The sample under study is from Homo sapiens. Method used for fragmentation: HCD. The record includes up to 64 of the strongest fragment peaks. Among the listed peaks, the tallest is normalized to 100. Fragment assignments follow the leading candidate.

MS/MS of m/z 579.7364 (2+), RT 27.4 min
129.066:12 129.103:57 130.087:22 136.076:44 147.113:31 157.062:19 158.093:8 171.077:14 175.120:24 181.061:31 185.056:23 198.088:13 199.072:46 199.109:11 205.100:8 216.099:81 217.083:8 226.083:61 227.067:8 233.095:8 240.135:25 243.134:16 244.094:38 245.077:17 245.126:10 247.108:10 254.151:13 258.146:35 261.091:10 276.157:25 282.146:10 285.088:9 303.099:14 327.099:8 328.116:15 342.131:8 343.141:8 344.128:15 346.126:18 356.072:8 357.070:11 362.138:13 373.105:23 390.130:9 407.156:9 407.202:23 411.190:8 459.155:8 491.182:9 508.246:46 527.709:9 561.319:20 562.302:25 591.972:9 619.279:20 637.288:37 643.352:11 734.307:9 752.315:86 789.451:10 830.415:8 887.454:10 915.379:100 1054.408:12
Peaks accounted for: y1 (147.11); y2 (276.16); y3 (407.20); y4 (508.25); y5 (637.29); y6 (752.32); y7 (915.38); b2 (244.09); b3 (407.16); y1-H2O (129.10); y1-NH3 (130.09); y2-H2O (258.15); y5-H2O (619.28); y6-H2O (734.31); b2-H2O (226.08); b2-NH3 (227.07); b3-NH3 (390.13); a2 (216.10); internal TM-CO (205.10); internal DE-CO (217.08); internal TM (233.10); internal DE (245.08); internal ME (261.09); internal DET-H2O (328.12); internal ETM-H2O (344.13); internal DET (346.13); internal ETM (362.14); internal ETME (491.18); imm(Y) (136.08)
Peptide matches:
#1 NEYDETMEK (prob. 0.99)
Mods: none | Formula: C47H71N11O21S | Error: +3.1 ppm | Observed mass: 1157.458 Da | Stretches of unproven order: N1-E2